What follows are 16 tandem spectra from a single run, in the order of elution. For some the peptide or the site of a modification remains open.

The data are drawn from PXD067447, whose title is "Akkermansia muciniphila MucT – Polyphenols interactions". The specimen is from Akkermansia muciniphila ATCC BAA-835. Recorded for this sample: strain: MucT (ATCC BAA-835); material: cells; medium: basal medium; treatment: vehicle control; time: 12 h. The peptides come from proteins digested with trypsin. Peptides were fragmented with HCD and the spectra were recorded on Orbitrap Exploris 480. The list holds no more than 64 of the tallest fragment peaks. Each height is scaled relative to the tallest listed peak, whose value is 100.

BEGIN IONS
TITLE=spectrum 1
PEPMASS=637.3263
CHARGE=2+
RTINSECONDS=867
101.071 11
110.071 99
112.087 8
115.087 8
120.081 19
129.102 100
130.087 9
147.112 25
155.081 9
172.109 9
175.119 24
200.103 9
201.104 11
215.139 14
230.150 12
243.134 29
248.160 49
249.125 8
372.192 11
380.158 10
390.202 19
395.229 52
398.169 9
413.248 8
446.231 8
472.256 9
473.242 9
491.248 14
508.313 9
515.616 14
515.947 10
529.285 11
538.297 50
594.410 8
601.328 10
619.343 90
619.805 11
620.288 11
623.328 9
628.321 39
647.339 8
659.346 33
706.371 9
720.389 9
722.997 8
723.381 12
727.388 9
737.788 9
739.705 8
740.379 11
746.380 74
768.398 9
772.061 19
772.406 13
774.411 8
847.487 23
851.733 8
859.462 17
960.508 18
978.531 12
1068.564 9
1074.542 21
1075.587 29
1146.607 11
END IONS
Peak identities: 746.380 y7, 628.321 p-H2O 2+, 659.346 y6, 175.119 y1, 1074.542 y10, 960.508 y9, 859.462 y8, 101.071 a1, 200.103 b2, 172.109 a2, 398.169 b4-NH3, 112.087 Imm-R-NH3
Candidate: QANTLSGGELQR
Match probability: 0.99

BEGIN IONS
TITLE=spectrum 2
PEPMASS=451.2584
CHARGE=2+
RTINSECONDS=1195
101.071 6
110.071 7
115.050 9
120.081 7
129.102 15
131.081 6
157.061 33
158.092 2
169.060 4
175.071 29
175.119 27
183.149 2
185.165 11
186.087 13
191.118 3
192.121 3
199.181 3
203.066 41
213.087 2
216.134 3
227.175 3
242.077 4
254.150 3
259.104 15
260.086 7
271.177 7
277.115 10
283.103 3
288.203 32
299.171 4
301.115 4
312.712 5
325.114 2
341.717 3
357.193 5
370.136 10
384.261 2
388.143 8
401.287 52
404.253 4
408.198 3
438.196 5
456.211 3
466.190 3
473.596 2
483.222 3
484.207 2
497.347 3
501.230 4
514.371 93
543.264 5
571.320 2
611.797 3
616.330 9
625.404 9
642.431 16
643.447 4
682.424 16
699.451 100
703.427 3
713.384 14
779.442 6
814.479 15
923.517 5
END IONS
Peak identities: 699.451 y6, 514.371 y4, 401.287 y3, 203.066 b2, 288.203 y2, 175.071 a2, 175.119 y1, 682.424 y6-NH3, 642.431 y5, 814.479 y7, 186.087 internal GQ, 370.136 b4-H2O, 625.404 y5-NH3, 388.143 b4, 271.177 y2-NH3, 260.086 b3, 101.071 Imm-Q, 299.171 internal GQL, 301.115 internal DGQ, 242.077 b3-H2O, 501.230 b5, 497.347 y4-NH3, 227.175 internal LI, 483.222 b5-H2O, 199.181 internal LI-CO, 341.717 y6-NH3 2+, 384.261 y3-NH3, 158.092 y1-NH3, 484.207 b5-NH3
Candidate: SDGQLILR
Match probability: 0.99

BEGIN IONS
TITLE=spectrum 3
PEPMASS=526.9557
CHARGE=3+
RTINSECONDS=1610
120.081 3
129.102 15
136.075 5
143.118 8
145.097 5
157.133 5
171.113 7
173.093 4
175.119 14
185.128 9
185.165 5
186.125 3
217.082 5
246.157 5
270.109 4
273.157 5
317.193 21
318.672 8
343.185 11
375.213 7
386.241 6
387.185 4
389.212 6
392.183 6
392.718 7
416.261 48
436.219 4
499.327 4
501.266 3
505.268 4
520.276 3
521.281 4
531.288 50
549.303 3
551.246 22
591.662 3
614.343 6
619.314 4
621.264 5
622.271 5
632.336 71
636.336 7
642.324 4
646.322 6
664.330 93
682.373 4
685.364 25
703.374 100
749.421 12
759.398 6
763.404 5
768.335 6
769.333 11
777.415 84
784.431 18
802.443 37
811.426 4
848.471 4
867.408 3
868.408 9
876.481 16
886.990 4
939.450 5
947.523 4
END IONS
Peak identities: 703.374 y7, 664.330 b6, 777.415 b7, 632.336 y6, 531.288 y5, 416.261 y4, 802.443 y8, 685.364 y7-H2O, 551.246 b5, 317.193 y3, 784.431 y8-H2O, 876.481 b8, 175.119 y1, 749.421 a7, 343.185 y7-H2O 2+, 143.118 internal VA-CO, 636.336 a6, 392.718 y8-H2O 2+, 171.113 internal VA, 646.322 b6-H2O, 392.183 internal YDI, 759.398 b7-H2O, 389.212 b7 2+, 145.097 internal AT-CO, 136.075 Imm-Y, 217.082 internal TD, 273.157 b3, 246.157 y2, 505.268 internal YDIL, 436.219 b4, 947.523 b9, 173.093 internal AT, 387.185 internal VATD, 521.281 p-NH3 3+, 520.276 internal KYDI, 186.125 internal GK
Candidate: SGKYDILVATDVAAR
Match probability: 0.99

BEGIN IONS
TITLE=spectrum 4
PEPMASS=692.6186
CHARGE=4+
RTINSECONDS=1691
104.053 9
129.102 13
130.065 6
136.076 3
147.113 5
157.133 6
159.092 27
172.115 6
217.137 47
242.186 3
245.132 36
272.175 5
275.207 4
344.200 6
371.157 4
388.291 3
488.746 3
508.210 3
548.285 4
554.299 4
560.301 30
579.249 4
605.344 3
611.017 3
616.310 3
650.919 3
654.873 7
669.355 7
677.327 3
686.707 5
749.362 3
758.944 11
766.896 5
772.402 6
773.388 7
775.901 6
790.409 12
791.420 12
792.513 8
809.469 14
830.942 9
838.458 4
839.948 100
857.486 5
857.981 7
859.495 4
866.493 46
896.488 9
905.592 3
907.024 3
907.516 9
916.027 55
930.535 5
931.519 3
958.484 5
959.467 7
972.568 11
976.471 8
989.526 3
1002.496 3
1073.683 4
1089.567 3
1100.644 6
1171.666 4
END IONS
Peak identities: 839.948 y16 2+, 560.301 y16 3+, 159.092 Imm-W, 129.102 y1-H2O, 791.420 y15 2+, 790.409 b7, 830.942 y16-H2O 2+, 896.488 y17 2+, 773.388 b7-NH3, 959.467 b8-NH3, 654.873 y12 2+, 1100.644 y10, 772.402 b7-H2O, 147.113 y1, 930.535 y8, 958.484 b8-H2O, 1171.666 y11, 859.495 y7, 579.249 internal PGTDHA, 371.157 internal PGTD, 989.526 y18 2+, 677.327 b6, 1089.567 b9, 488.746 b8 2+, 136.076 Imm-Y
Candidate: QKGYEALWLPGTDHAGIATQVRVEK
Match probability: 0.90

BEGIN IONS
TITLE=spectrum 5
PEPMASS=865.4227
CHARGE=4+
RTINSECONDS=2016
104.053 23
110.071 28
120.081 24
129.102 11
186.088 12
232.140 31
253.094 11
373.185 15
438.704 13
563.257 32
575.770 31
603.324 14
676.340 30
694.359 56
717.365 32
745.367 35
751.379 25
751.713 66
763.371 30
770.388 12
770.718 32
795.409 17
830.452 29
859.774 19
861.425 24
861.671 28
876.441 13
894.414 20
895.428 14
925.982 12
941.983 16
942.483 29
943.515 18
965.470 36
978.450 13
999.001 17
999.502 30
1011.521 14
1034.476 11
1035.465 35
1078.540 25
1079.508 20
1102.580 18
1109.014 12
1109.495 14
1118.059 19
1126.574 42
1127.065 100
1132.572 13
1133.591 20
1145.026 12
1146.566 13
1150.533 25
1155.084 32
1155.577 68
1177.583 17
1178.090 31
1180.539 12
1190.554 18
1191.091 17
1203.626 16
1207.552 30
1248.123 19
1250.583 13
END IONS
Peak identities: 1155.577 y22 2+ 13C, 694.359 y6, 1126.574 y21 2+, 745.367 b8-H2O, 563.257 b6, 1155.084 y22 2+, 770.718 y22 3+ 13C, 232.140 y2, 575.770 b12 2+, 999.502 y18 2+ 13C, 676.340 b7, 763.371 b8, 1207.552 b13, 942.483 y17 2+ 13C, 110.071 Imm-H, 1150.533 b12, 751.379 y21 3+, 120.081 Imm-F, 104.053 Imm-M, 1079.508 b11, 894.414 b9, 1118.059 y21-NH3 2+, 1102.580 y10, 795.409 y7, 999.001 y18 2+, 941.983 y17 2+, 1203.626 y11, 373.185 b8-H2O 2+, 438.704 b9-H2O 2+, 1146.566 y22-NH3 2+, 770.388 y22 3+, 186.088 internal AN, 253.094 b2
Candidate: HDGPGVLSMANAGPGTNGSQFFITHVATPHLDGR
Match probability: 0.90

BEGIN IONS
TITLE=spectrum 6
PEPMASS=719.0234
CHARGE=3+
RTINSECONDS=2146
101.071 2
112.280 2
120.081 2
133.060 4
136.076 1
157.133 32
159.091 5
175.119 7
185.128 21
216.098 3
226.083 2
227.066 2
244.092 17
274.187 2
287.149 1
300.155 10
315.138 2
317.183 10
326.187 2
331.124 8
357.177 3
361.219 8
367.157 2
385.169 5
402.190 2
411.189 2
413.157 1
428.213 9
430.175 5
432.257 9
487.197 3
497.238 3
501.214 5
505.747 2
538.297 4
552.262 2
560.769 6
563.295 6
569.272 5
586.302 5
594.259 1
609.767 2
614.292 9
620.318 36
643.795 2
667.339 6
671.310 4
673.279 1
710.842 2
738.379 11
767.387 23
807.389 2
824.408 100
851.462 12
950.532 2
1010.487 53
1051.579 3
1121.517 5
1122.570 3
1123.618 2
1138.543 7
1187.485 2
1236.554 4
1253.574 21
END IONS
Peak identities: 851.462 y7, 738.379 y6, 331.124 b3, 175.119 y1, 667.339 y5, 538.297 y4, 1051.579 y9, 216.098 b2, 950.532 y8, 673.279 b7, 136.076 Imm-Y
Candidate: TNDVAGDGTTTATVLAESIYR
Match probability: 0.90

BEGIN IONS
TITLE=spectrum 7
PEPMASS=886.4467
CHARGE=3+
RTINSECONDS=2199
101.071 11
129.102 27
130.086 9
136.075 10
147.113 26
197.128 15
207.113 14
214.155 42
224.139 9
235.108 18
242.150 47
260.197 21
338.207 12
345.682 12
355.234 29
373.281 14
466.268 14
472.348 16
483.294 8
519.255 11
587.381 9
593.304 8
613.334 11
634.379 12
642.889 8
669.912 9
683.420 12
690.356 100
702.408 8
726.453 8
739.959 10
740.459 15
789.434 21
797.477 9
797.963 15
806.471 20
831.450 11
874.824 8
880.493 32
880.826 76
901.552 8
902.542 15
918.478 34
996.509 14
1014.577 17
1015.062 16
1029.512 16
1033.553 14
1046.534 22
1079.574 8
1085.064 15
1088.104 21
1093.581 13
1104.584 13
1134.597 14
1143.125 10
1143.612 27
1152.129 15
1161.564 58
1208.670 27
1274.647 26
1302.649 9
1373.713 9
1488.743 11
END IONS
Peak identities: 690.356 y6, 235.108 b2, 207.113 a2, 996.509 y19 2+, 345.682 y6 2+, 519.255 b6, 136.075 Imm-Y, 593.304 y5
Candidate: AYVGGAFPSACGKTNLAM(ox)LVPPASYR
Match probability: 0.30
Alternative assignments: AYVGGAFP(ox)SACGKTNLAMLVPPASYR (0.25)
These differ only in where the modification sits.
Probable second peptide in the scan: QLLQFGIKKIDVIDQSEDDVLIK/3 at m/z 886.49, with 147.113 y1, 242.150 b2, 260.197 y2, 355.234 b3, 373.281 y3, 472.348 y4, 483.294 b4, 831.450 y7, 918.478 y8, 1046.534 y9, 1161.564 y10, 1274.647 y11, 1373.713 y12, 1488.743 y13

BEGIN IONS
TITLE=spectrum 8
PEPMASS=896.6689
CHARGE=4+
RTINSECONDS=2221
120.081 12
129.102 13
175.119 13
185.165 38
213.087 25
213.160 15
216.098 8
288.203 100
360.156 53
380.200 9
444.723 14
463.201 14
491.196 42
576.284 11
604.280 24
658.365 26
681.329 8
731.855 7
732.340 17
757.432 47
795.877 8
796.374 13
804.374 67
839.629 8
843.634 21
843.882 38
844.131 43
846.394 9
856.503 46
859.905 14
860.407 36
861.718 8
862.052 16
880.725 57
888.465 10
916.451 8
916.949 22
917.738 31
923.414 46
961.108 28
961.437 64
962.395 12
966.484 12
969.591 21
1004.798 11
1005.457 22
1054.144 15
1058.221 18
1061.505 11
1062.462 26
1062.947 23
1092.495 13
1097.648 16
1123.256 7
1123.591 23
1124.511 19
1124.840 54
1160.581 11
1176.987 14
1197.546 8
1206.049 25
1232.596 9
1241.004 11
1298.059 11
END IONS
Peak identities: 288.203 y2, 804.374 y22 3+, 961.437 y27 3+ 13C, 880.725 y25 3+, 1124.840 y31 3+ 13C, 360.156 internal PDF, 923.414 y26 3+, 844.131 y31 4+ 13C2, 491.196 internal PDFM, 843.882 y31 4+ 13C, 185.165 a2, 961.108 y27 3+, 1206.049 y22 2+, 604.280 internal PDFMI, 843.634 y31 4+, 1124.511 y31 3+, 732.340 internal PDFMIQ, 862.052 y24 3+ 13C, 213.160 b2, 444.723 y7 2+, 175.119 y1, 120.081 Imm-F, 1004.798 y28 3+, 380.200 y6 2+, 861.718 y24 3+, 216.098 internal GTG, 1197.546 y22-NH3 2+
Candidate: VIPDFMIQGGDPTGTGMGGPGYRFEDECRPDLR
Match probability: 0.90

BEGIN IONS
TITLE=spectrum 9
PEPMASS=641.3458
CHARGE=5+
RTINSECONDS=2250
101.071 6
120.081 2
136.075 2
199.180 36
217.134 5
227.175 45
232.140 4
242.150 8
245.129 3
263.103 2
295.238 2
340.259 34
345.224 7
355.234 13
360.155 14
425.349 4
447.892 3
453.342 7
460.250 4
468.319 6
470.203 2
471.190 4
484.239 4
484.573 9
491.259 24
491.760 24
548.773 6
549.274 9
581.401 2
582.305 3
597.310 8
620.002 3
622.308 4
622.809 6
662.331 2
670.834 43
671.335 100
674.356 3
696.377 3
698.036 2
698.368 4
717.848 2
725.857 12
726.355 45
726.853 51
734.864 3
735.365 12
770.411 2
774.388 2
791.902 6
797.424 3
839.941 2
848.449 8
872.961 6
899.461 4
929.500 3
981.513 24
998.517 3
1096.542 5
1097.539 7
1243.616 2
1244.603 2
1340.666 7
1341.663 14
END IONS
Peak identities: 981.513 b9-NH3, 491.760 b9-NH3 2+ 13C, 491.259 b9-NH3 2+, 872.961 y16 2+, 101.071 Imm-Q, 899.461 b8, 698.368 y19 3+ 13C, 620.002 y17 3+, 674.356 y18 3+, 998.517 b9, 929.500 y17 2+, 582.305 y16 3+, 770.411 b7, 136.075 Imm-Y, 120.081 b2-NH3 2+, 698.036 y19 3+
Candidate: VRLTNGEEVIAYIGGEGHNLQEHSIVLVR
Match probability: 0.90
Probable second peptide in the scan: LILIQPFDPSTVHDIGR/3 at m/z 641.02, with 227.175 b2, 232.140 y2, 340.259 b3, 345.224 y3, 453.342 b4, 460.250 y4, 581.401 b5, 597.310 y5, 696.377 y6, 797.424 y7, 1096.542 y10, 1340.666 y12

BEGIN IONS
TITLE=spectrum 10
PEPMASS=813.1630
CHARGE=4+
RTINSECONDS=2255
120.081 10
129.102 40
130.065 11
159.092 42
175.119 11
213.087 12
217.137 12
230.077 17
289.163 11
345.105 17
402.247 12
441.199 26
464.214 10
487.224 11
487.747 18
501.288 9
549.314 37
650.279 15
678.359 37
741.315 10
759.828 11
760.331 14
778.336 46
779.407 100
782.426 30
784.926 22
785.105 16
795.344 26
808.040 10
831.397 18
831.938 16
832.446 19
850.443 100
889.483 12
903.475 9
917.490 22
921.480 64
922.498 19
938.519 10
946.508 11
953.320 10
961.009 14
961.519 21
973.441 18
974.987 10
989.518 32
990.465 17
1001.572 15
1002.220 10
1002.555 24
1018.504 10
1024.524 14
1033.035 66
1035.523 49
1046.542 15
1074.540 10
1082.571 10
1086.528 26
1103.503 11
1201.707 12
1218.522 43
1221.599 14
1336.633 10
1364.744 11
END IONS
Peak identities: 1033.035 y20 2+, 129.102 y1-H2O, 989.518 y19 2+, 782.426 y14 2+, 1086.528 b10, 917.490 y17 2+, 961.519 y18 2+ 13C, 973.441 b9, 345.105 b3, 230.077 b2, 1001.572 y9, 961.009 y18 2+, 1024.524 y20-NH3 2+, 487.224 b9 2+, 1364.744 y12, 1082.571 y21 2+, 501.288 y9 2+
Candidate: NDDLQGKVCLVSGSGNVAQYTVEKLNELGAK
Match probability: 0.90
Probable second peptide in the scan: DGKYGEQPDLDWNAATEFINR/3 at m/z 813.71, with 175.119 y1, 289.163 y2, 402.247 y3, 464.214 b4, 549.314 y4, 650.279 b6, 678.359 y5, 778.336 b7, 779.407 y6, 850.443 y7, 921.480 y8, 1035.523 y9, 1103.503 b10, 1218.522 b11, 1221.599 y10, 1336.633 y11

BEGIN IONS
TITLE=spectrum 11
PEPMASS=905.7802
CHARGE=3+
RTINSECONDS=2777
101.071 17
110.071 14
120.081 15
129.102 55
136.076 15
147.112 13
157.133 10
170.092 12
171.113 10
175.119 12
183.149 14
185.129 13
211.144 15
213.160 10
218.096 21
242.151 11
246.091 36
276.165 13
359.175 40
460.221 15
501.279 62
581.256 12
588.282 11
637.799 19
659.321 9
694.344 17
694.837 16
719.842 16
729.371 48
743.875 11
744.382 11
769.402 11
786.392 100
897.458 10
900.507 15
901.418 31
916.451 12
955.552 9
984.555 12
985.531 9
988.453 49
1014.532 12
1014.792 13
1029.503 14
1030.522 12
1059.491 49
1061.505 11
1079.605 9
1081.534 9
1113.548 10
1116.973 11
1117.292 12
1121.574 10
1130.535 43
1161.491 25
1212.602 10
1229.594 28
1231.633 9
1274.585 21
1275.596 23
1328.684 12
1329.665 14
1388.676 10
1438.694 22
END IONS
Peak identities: 786.392 y7, 501.279 y4, 988.453 y9, 1059.491 y10, 729.371 y6, 1130.535 y11, 359.175 b3, 246.091 b2, 901.418 y8, 1229.594 y12, 1161.491 b12, 1275.596 b13 13C, 1274.585 b13, 218.096 a2, 101.071 Imm-Q, 460.221 b4, 185.129 internal AI, 276.165 y2, 175.119 y1, 588.282 b6, 769.402 y15-NH3 2+, 242.151 internal GAI, 157.133 internal AI-CO, 213.160 internal LV, 171.113 internal VA, 659.321 b7
Candidate: NMITGAAQMDGAILVVAASDGPMPQTR
Match probability: 0.99

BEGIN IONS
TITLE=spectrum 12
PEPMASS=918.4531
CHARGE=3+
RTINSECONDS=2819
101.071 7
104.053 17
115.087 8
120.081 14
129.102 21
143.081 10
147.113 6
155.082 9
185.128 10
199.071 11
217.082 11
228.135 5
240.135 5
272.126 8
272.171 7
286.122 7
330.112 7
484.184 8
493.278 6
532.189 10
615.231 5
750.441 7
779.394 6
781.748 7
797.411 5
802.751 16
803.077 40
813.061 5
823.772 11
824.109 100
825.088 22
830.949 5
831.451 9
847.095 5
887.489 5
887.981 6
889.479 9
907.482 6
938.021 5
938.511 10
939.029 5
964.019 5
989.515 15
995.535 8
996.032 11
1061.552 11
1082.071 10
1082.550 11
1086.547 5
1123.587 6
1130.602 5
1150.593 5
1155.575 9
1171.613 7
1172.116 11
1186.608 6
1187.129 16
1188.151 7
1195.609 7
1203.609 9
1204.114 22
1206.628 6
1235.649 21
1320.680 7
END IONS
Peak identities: 1204.114 y22 2+ 13C, 129.102 y1-H2O, 104.053 Imm-M, 1172.116 y22-CH4SO 2+ 13C, 217.082 b2, 199.071 b2-H2O, 996.032 y18 2+ 13C, 831.451 y15 2+ 13C, 889.479 y8-H2O, 1203.609 y22 2+, 995.535 y18 2+, 484.184 b5-H2O, 1320.680 y12, 1171.613 y22-CH4SO 2+, 330.112 b3-H2O, 779.394 y7, 147.113 y1, 907.482 y8, 830.949 y15 2+, 1150.593 y10, 615.231 b6-H2O, 887.489 y16 2+, 938.021 y17 2+
Candidate: ESMPGMMDTILNLGLNEKSVEAM(ox)VK
Match probability: 0.90

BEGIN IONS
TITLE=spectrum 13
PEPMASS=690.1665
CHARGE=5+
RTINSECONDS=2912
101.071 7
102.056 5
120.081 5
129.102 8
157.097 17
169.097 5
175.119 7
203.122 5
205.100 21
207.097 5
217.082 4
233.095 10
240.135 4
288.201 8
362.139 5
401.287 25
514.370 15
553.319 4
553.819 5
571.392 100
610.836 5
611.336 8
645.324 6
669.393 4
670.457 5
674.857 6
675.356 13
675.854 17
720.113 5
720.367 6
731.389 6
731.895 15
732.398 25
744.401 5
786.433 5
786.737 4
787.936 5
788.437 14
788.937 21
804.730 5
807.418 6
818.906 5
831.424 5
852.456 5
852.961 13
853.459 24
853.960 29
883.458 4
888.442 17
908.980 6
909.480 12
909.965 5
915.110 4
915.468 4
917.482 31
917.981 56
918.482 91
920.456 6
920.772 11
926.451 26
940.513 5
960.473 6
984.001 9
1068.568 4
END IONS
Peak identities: 571.392 y5, 926.451 b25 3+, 401.287 y3, 888.442 b24 3+, 514.370 y4, 288.201 y2, 101.071 Imm-Q, 175.119 y1, 645.324 b6, 807.418 b21 3+, 960.473 b9, 720.367 y14-NH3 2+, 818.906 b14 2+, 120.081 Imm-F, 670.457 y6, 102.056 Imm-E, 744.401 b7, 217.082 b2
Candidate: DTQKTAVTDIEMFRKLLDEGQAGDNVGLLLR
Match probability: 0.90

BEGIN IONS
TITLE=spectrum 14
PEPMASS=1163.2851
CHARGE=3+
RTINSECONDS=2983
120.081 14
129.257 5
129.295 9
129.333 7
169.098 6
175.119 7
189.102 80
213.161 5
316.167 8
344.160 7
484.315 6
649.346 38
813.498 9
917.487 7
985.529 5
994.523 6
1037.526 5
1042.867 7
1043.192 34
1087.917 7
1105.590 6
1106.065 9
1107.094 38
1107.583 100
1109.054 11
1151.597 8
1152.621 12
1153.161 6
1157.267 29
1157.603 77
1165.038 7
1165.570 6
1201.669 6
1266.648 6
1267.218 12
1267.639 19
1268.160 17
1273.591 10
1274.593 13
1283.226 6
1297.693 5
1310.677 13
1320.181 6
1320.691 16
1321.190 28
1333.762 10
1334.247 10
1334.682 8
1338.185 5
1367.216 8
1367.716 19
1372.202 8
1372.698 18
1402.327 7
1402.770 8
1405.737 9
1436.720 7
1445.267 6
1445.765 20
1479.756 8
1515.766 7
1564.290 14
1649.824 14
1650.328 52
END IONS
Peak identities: 1107.583 b20-H2O 2+, 1157.603 p-NH3 3+, 1157.267 p-H2O 3+, 813.498 y8, 175.119 y1, 1283.226 y24 2+, 1201.669 y23 2+, 1338.185 b24 2+, 985.529 y10
Candidate: EAQELNHTYVGTEHLLLGLIRDGDGVAGQILR
Match probability: 0.60

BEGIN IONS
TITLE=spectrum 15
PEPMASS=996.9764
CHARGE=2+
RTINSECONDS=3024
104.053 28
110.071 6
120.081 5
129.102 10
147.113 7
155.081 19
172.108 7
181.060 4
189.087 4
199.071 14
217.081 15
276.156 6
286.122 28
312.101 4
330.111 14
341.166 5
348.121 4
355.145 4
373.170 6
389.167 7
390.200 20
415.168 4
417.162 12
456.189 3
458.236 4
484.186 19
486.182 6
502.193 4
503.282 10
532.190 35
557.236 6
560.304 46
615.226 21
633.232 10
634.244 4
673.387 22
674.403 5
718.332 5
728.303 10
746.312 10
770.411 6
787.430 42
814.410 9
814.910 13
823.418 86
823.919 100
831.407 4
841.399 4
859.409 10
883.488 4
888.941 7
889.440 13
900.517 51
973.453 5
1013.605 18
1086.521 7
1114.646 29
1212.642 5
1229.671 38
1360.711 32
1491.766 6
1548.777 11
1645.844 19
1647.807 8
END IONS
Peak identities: 823.919 y15 2+ 13C, 823.418 y15 2+, 900.517 y8, 560.304 y5, 787.430 y7, 1229.671 y11, 532.190 internal PGMMD, 1360.711 y12, 1114.646 y10, 104.053 Imm-M, 286.122 internal MPG, 673.387 y6, 615.226 b6-H2O, 390.200 y3, 155.081 internal PG, 484.186 b5-H2O, 1645.844 y15, 1013.605 y9, 217.081 b2, 330.111 b3-H2O, 199.071 b2-H2O, 814.910 y15-NH3 2+, 889.440 y16 2+ 13C, 417.162 internal MPGM, 1548.777 y14, 633.232 b6, 503.282 y4, 129.102 y1-H2O, 814.410 y15-H2O 2+, 888.941 y16 2+, 147.113 y1, 276.156 y2, 373.170 y3-NH3, 770.411 y7-NH3, 1491.766 y13, 1212.642 y11-NH3, 502.193 b5, 883.488 y8-NH3, 348.121 b3, 189.087 a2
Candidate: ESMPGMMDTILNLGLNEK
Match probability: 0.99

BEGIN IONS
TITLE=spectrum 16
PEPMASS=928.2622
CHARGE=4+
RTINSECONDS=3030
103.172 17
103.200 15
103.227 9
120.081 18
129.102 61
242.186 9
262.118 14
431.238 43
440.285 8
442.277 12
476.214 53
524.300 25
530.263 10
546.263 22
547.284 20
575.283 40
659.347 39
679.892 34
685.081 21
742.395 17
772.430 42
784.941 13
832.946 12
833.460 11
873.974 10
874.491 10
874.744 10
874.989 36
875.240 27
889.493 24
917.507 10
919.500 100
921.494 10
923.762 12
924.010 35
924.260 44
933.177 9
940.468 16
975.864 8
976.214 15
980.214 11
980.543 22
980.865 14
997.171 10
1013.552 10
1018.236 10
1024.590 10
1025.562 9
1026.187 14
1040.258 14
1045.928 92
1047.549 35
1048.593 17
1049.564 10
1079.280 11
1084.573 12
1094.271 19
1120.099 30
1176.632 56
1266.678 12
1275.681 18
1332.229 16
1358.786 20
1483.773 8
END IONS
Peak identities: 919.500 y8, 1045.928 y29 3+, 1176.632 b22 2+, 476.214 b4, 924.260 p-NH3 4+ 13C, 431.238 y4, 772.430 y7, 575.283 b5, 659.347 y6, 874.989 y32 4+ 13C, 924.010 p-NH3 4+, 679.892 y12 2+, 1120.099 b21 2+, 875.240 y32 4+ 13C2, 524.300 y9 2+, 980.543 b27 3+ 13C, 546.263 y5, 685.081 y19 3+, 1358.786 y12, 547.284 a5, 1275.681 b24 2+, 120.081 Imm-F, 1332.229 b25 2+, 262.118 internal FN, 1084.573 b20 2+, 923.762 p-H2O 4+, 1266.678 b24-H2O 2+, 980.214 b27 3+, 874.744 y32 4+, 242.186 internal LK, 933.177 y26 3+, 440.285 internal PTIK
Candidate: VDFNVPLKDGEITNDARIVAALPTIKFLLDQGAR
Match probability: 0.90